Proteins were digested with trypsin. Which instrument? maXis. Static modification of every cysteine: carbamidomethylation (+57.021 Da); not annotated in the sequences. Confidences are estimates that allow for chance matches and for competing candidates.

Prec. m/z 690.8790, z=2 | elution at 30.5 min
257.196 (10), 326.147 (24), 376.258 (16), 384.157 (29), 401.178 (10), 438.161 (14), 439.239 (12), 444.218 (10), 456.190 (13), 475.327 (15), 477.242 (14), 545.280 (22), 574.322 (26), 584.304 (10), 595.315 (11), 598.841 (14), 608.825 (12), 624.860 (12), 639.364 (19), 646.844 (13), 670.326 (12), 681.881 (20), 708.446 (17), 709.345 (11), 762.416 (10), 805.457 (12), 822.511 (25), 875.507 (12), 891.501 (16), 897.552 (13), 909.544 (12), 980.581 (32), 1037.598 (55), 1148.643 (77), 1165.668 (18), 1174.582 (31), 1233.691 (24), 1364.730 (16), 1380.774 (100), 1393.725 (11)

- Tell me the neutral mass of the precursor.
  Applying (m/z − 1.00728) × 2 yields 1379.743 Da.

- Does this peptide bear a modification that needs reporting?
  The answer is no.

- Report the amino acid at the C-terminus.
  Lysine (K).

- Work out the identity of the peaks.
  y3 +TKK = 376.258, y4 +V = 475.327, y7 +LFS = 822.511, y8 +S = 909.544, y9 +A = 980.581, y10 +G = 1037.598, y11 +Q = 1165.668, b4 = 401.178, y2-H2O = 257.196, y11-NH3 = 1148.643, y11-H2O++ = 574.322, y12-H2O++ = 624.860, b3-H2O = 326.147, b4-NH3 = 384.157, b12-H2O++ = 608.825, p-H2O++ = 681.881

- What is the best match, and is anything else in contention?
  NTQGASLFSVTKK, probability 0.99

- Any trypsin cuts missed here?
  Yes, 1; the enzyme did not cut after K12.

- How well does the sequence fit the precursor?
  Expected m/z 690.8777; deviation +1.9 ppm.

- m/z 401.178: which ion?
  The m/z 401.178 peak is b4, meaning the first 4 residues (NTQG), charge 1+.

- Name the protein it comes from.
  Plasminogen (PLG, P00747), residues 27 to 39.